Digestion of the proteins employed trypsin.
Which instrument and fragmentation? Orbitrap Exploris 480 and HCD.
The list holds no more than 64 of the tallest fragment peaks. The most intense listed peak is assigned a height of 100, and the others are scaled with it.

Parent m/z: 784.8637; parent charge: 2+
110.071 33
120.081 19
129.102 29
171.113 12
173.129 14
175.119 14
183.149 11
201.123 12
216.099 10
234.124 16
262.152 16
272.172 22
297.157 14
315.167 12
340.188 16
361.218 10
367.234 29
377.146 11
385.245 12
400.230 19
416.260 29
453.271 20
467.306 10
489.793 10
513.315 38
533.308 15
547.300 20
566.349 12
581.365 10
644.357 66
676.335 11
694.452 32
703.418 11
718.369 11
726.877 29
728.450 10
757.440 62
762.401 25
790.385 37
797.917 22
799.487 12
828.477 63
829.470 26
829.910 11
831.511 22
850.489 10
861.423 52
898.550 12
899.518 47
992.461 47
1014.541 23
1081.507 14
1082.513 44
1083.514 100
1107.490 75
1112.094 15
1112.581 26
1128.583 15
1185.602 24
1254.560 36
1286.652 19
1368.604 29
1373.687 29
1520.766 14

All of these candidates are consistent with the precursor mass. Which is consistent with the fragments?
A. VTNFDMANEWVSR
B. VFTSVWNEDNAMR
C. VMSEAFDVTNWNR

The peptide is VTNFDMANEWVSR (A).

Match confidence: 99%
Peaks accounted for:
imm F	120.081
a2	173.129
y1	175.119
b2	201.123
y2	262.152
b3-H2O	297.157
b3	315.167
y3	361.218
NFD internal	377.146
y4	547.300
y6	790.385
y7	861.423
y8	992.461
y9	1107.490
y10	1254.560
y11	1368.604
Further peaks fit a co-eluting peptide: KPIEIIHFSTGNDAALMLQPR, charge 3, m/z 784.43; its peaks: y2 272.172, y3 400.230, y4 513.315, b5 581.365, y5 644.357, b6 694.452, y6 757.440, y7 828.477, b7 831.511, y8 899.518, y9 1014.541, y10 1128.583, y11 1185.602, y12 1286.652, y13 1373.687